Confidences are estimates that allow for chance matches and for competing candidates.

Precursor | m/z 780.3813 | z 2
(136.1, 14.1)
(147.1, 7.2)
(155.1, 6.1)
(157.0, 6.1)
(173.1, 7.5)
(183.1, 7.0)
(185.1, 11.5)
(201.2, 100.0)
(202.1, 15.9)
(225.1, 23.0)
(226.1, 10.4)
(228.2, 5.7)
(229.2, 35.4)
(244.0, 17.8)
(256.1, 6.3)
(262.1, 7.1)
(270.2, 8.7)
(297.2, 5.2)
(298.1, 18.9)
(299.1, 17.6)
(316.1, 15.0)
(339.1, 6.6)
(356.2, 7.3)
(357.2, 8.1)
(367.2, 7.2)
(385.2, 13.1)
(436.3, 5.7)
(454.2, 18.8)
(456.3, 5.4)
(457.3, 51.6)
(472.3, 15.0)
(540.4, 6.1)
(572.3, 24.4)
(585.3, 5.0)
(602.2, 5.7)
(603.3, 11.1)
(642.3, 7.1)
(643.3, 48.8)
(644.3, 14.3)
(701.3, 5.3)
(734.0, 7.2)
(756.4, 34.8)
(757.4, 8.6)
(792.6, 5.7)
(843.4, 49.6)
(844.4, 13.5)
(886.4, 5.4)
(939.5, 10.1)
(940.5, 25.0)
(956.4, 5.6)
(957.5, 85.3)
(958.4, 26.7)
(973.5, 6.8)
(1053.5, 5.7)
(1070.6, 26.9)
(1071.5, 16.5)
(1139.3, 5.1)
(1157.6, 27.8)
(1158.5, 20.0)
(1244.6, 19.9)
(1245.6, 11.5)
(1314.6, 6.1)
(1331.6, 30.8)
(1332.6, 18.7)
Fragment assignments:
  185.1 y1
  256.1 y2
  457.3 y4
  572.3 y5
  643.3 y6
  756.4 y7
  843.4 y8
  957.5 y9
  1070.6 y10
  1157.6 y11
  1244.6 y12
  1331.6 y13
  229.2 b2
  316.1 b3
  603.3 b6
  939.5 y9-18
  940.5 y9-17
  1053.5 y10-17
  1314.6 y13-17
  298.1 b3-18
  385.2 b4-18
  472.3 b5-18
  585.3 b6-18
  201.2 a2
  644.3 y6 13C
  757.4 y7 13C
  844.4 y8 13C
  958.4 y9 13C
  1071.5 y10 13C
  1158.5 y11 13C
  1245.6 y12 13C
  1332.6 y13 13C
Rank 1: DISSSLNSLADSNAR[+10.0083]
Confidence in the match: 0.99
Mods: a heavy SILAC label on R15
Chemical formula: C55[13C]6H104N16[15N]4O27
Monoisotopic mass: 1558.7462 Da
Mass error: +1.2 ppm
Explained intensity: 74%
Backbone bonds with an ion: 12 of 14
Protein: Metastasis-associated protein MTA2 (MTA2, O94776)
Protein positions: 50-64

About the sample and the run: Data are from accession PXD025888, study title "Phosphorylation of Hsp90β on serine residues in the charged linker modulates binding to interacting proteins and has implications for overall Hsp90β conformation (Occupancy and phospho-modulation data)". In terms of species, the sample is from Homo sapiens. These spectra were measured on Orbitrap Fusion. Fragment tolerance: 0.5 m/z.